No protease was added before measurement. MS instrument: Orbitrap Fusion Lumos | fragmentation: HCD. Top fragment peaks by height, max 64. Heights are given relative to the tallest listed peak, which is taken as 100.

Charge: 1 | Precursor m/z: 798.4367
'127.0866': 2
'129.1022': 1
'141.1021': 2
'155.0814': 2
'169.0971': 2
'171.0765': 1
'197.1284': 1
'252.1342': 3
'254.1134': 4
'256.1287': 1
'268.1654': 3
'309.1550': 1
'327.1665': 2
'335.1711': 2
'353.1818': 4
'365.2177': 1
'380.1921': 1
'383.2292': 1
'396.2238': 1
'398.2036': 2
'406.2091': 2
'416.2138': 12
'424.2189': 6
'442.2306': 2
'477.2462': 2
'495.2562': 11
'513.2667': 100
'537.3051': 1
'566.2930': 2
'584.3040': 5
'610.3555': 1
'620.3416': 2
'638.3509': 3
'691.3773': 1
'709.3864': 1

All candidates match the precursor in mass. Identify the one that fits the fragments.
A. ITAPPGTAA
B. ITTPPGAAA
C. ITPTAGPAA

ITAPPGTAA (A). Ion matches (b and y): 7 for A, 3 for B and 3 for C.

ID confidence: 99%
Marked peaks:
| m/z | ion |
|---|---|
| 127.09 | int(PG-CO) |
| 141.10 | int(AP-CO) |
| 155.08 | int(PG) |
| 169.10 | int(AP) |
| 252.13 | int(PPG) |
| 256.13 | int(PGT) |
| 327.17 | int(PGTA) |
| 353.18 | int(PPGT) |
| 365.22 | b(4)-H2O |
| 383.23 | b(4) |
| 398.20 | y(5)-H2O |
| 416.21 | y(5) |
| 424.22 | int(PPGTA) |
| 495.26 | y(6)-H2O |
| 513.27 | y(6) |
| 537.31 | b(6) |
| 566.29 | y(7)-H2O |
| 584.30 | y(7) |
| 610.36 | a(7) |
| 620.34 | b(7)-H2O |
| 638.35 | b(7) |
| 691.38 | b(8)-H2O |
| 709.39 | b(8) |